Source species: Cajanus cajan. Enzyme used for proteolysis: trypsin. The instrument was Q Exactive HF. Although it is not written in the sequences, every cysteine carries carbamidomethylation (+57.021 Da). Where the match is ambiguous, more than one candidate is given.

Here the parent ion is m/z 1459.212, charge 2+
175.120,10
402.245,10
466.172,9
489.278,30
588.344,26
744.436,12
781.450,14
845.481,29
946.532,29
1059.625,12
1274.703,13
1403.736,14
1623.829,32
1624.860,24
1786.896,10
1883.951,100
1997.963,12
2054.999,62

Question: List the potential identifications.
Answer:
* VGQSCFAIGNPYGYENTLTTGVVSGLGR	confident

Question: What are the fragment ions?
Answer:
y1: 175.120
y4: 402.245
y5: 489.278
y6: 588.344
y8: 744.436
y9: 845.481
y10: 946.532
y11: 1059.625
y13: 1274.703
y14: 1403.736
y16: 1623.829
y17: 1786.896
y18: 1883.951
y19: 1997.963
y20: 2054.999
int(SCFA): 466.172